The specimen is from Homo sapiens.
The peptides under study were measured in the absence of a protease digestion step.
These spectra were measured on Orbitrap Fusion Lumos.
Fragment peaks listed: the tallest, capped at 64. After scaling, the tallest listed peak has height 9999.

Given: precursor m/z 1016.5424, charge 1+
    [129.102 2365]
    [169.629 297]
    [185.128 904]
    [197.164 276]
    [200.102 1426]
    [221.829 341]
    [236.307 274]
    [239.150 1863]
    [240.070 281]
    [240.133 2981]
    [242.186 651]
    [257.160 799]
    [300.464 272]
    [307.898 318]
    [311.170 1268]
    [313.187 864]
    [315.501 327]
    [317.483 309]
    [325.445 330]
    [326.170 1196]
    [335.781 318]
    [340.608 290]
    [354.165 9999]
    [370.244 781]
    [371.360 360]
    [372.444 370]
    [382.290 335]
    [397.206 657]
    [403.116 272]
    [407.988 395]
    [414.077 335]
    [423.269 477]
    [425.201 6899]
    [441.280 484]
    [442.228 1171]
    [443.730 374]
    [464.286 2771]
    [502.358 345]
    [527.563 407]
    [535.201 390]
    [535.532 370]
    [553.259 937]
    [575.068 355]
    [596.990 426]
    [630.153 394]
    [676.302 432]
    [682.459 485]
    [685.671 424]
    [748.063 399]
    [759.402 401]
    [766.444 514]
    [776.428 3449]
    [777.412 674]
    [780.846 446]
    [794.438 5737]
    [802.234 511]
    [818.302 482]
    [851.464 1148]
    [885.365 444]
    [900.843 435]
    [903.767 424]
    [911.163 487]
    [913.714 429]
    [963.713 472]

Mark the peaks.
m/z 464.286: y4
m/z 354.165: b3 +[Gln->pyro-Glu]-QEL
m/z 425.201: b4 +A
m/z 553.259: b5 +Q
m/z 794.438: b7 +KL
m/z 851.464: b8 +G
m/z 776.428: b7-H2O
m/z 777.412: b7-NH3
m/z 326.170: a3
m/z 397.206: a4
m/z 766.444: a7
m/z 185.128: LA internal
m/z 200.102: AQ internal
m/z 242.186: KL internal
m/z 257.160: QK internal
m/z 313.187: LAQ internal
m/z 370.244: QKL internal
m/z 441.280: LAQK internal
m/z 442.228: ELAQ internal

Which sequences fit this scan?
[Gln->pyro-Glu]-QELAQKLGF
Estimated confidence: near certain
Other possibilities: nothing close